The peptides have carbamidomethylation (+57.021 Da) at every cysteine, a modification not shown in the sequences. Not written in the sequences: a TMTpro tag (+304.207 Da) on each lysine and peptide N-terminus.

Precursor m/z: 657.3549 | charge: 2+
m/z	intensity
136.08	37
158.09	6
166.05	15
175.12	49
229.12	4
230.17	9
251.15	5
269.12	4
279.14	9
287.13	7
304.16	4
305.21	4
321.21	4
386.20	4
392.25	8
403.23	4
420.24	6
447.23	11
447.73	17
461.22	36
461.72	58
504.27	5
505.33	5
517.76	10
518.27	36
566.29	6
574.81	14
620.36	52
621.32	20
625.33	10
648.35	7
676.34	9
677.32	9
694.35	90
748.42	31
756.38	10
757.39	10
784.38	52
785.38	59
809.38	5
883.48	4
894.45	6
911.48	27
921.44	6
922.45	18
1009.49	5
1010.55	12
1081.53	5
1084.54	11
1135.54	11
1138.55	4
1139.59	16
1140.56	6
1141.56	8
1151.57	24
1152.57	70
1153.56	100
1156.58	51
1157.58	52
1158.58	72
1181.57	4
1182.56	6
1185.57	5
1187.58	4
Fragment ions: 175.12 y1 +R, 304.16 y2 +E, 403.23 y3 +V, 566.29 y4 +Y, 694.35 y5 +Q, 809.38 y6 +D, 392.25 b1 +S, 505.33 b2 +L, 620.36 b3 +D, 748.42 b4 +Q, 911.48 b5 +Y, 1010.55 b6 +V, 1139.59 b7 +E, 158.09 y1-NH3, 287.13 y2-NH3, 386.20 y3-NH3, 676.34 y5-H2O, 677.32 y5-NH3, 894.45 b5-NH3, 883.48 a5, 648.35 precursor-H2O++, 136.08 imm. Y, 305.21 whole tag
Sequence: SLDQYVER
Certainty: 99%
Modified residues: only the fixed ones
Formula: C51[13C]7H93N13[15N]2O19
Error: +0.4 ppm
Explained intensity: 32%
Bond coverage: 7 of 7
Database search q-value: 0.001
Protein: Endoplasmin (Hsp90b1, P08113)
Protein positions: 523-530
Protein's organism: Mus musculus
Cleavage: one end was not made by the enzyme

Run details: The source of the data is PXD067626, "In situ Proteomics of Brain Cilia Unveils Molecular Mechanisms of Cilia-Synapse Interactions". Organism of origin: Mus musculus. Proteolysis: trypsin. These are HCD spectra.